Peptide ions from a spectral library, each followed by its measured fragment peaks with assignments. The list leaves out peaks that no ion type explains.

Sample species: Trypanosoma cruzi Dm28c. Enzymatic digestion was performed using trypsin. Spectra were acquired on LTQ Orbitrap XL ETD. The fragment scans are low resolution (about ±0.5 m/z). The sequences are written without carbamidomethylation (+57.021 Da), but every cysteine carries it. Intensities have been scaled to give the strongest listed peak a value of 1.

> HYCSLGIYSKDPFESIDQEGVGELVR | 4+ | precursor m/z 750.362
516.4 0.21 <y4>
573.4 1.00 <y5>
574.3 0.29 <y5 M+1>
672.4 0.24 <y6>
729.5 0.16 <y7>
785.1 0.29 <b13(2+)>
828.6 0.27 <b22(3+)>
831.5 0.16 <b7>
849.6 0.56 <b14(2+)>
858.6 0.16 <y8>
871.8 0.36 <b23(3+)>
893.2 0.46 <b15(2+)>
909.2 0.44 <b24(3+)>
949.6 0.29 <b16(2+)>
1007.1 0.25 <b17(2+)>
1135.8 0.19 <b19(2+)>
1164.3 0.47 <b20(2+)>
1307.1 0.18 <b23(2+)>
Confidence: 0.99

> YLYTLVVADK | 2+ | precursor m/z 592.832
249.2 0.40 <a2>
277.1 0.28 <b2>
333.2 0.07 <y3>
432.3 0.12 <y4>
440.2 0.07 <b3>
531.4 0.21 <y5>
532.4 0.09 <y5 M+1>
541.4 0.06 <b4>
644.4 0.17 <y6>
654.3 0.06 <b5>
735.5 0.05 <b6-H2O>
745.5 0.31 <y7>
746.5 0.10 <y7 M+1>
753.5 0.05 <b6>
890.5 0.12 <y8-H2O>
908.5 1.00 <y8>
909.5 0.43 <y8 M+1>
Confidence: 0.99